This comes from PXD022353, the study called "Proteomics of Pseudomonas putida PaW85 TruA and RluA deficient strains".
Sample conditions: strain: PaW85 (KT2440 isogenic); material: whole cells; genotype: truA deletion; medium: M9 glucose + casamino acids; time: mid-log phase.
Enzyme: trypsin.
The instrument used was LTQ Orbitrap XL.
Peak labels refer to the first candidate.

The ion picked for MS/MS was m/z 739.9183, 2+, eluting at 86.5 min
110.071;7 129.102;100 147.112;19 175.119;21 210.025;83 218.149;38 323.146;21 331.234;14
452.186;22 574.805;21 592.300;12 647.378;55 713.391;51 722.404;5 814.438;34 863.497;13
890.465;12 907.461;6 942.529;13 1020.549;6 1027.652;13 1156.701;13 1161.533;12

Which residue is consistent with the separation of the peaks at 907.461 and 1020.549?
The gap comes to 113.088. The residue that fits is leucine or isoleucine (L/I), residue mass 113.084.

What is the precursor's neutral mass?
The m/z less the proton mass (1.00728), all multiplied by 2, is 1477.822 Da.

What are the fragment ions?
110.071 is immonium H, 129.102 is y1-H2O, 147.112 is y1, 218.149 is y2, 323.146 is b3, 331.234 is y3, 452.186 is b4, 574.805 is b10^2+, 647.378 is y11^2+, 907.461 is b8, 1020.549 is b9, 1027.652 is y9, 1156.701 is y10

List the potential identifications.
GQHEKDIVLQIAK (confidence 0.99)
Another precursor seems to contribute: GVQRENGYQEIKTPQVVDR/3 at m/z 739.38, with 175.119 is y1, 713.391 is y6, 814.438 is y7, 942.529 is y8, 1161.533 is b10